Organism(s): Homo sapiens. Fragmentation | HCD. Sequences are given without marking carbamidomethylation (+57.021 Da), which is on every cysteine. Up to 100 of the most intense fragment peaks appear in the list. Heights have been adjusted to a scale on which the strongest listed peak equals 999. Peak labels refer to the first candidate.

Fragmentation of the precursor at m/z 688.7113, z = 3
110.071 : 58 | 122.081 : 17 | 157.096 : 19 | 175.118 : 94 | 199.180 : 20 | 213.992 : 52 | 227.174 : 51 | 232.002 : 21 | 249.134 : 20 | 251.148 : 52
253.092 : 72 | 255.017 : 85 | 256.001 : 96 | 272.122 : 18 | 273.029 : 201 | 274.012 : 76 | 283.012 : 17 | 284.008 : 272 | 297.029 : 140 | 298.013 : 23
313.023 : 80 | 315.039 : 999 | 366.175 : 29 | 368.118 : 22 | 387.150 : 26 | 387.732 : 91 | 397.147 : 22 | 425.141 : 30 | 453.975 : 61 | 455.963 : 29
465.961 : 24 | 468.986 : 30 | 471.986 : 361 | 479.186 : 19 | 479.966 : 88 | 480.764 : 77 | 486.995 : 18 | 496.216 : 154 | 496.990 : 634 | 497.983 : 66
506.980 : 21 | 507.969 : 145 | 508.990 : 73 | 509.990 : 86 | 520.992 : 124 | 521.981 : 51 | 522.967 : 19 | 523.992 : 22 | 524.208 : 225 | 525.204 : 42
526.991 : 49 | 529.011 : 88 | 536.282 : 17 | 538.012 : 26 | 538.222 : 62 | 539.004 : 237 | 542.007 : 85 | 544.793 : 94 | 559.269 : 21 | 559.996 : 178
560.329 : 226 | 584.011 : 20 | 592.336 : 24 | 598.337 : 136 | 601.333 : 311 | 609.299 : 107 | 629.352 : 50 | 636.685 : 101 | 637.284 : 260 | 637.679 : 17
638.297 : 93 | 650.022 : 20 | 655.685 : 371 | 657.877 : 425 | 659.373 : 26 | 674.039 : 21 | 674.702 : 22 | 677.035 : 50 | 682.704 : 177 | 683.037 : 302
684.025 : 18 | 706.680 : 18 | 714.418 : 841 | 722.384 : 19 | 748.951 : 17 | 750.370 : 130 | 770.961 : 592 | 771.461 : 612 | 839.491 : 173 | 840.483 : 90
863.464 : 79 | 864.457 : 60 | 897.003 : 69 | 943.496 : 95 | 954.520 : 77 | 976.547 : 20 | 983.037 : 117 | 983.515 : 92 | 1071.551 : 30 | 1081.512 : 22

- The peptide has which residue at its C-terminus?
  Threonine (T)

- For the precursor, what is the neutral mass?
  With 1.00728 as the proton mass, (m/z − 1.00728) × 3 = 2063.112 Da.

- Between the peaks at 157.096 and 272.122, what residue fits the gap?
  Observed 115.026, residue mass 115.027, matched to aspartate (D).

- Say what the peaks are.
  110.071 imm(H) | 157.096 b2 | 272.122 b3 | 366.175 internal DHL | 368.118 internal DDH | 387.150 b4 | 387.732 y6^2 | 425.141 internal GDDH | 480.764 y8^2 | 496.216 a5 | 524.208 b5 | 536.282 y9-NH3^2 | 544.793 y9^2 | 592.336 y10-H2O^2 | 598.337 y15^3 | 601.333 y10^2 | 636.685 y16^3 | 655.685 y17^3 | 657.877 y11^2 | 682.704 prec-H2O^3 | 683.037 prec-NH3^3 | 714.418 y12^2 | 722.384 a7 | 750.370 b7 | 770.961 y13^2 | 771.461 y13^2 13C | 839.491 y14^2 | 863.464 b8 | 897.003 y15^2 | 943.496 y8-NH3 | 954.520 y16^2 | 976.547 b9 | 983.037 y17^2 | 1071.551 y9-NH3

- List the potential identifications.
  VGDDHLLLLQGEQLRRTT, high, 99%